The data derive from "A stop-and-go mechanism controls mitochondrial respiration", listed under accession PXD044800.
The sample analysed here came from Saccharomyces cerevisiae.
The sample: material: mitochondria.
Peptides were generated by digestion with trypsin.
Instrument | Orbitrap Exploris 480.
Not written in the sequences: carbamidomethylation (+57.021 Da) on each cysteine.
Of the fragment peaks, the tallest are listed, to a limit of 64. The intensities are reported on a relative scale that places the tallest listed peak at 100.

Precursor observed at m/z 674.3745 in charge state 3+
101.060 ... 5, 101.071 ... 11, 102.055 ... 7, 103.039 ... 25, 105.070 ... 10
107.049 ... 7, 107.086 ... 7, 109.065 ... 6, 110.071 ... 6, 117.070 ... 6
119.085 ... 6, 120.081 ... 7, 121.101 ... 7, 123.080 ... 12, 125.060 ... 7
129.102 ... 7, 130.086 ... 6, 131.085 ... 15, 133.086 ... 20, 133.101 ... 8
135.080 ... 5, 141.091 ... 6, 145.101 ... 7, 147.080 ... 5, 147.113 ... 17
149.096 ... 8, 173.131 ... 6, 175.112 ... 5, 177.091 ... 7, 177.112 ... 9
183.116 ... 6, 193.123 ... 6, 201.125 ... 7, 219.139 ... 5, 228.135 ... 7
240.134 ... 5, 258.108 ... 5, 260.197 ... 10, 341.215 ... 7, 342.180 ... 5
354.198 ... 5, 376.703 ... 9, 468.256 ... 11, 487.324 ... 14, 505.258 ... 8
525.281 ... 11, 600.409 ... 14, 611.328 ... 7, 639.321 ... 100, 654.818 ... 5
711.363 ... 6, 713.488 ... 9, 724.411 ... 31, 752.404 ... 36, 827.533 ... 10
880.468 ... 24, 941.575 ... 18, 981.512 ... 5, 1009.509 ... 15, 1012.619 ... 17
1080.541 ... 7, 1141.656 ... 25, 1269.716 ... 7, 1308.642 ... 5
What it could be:
1. [Formyl]-RPSVGNIQEANNLLNIIK (moderate)
2. RPS[Formyl]VGNIQEANNLLNIIK (very weak)
The peaks do not settle the modification site.
Explained peaks for the leading candidate: immonium Q at 101.071, immonium E at 102.055, y1-H2O at 129.102, y1-NH3 at 130.086, y1 at 147.113, int(NI) at 228.135, int(QE) at 258.108, y2 at 260.197, int(NNL) at 342.180, b7^2+ at 376.703, b4 at 468.256, y4 at 487.324, b9^2+ at 505.258, b5 at 525.281, y5 at 600.409, a6 at 611.328, b6 at 639.321, b12^2+ at 654.818, b13^2+ at 711.363, y6 at 713.488, a7 at 724.411, b7 at 752.404, y7 at 827.533, b8 at 880.468, y8 at 941.575, a9 at 981.512, b9 at 1009.509, y9 at 1012.619, b10 at 1080.541, y10 at 1141.656, y11 at 1269.716, b12 at 1308.642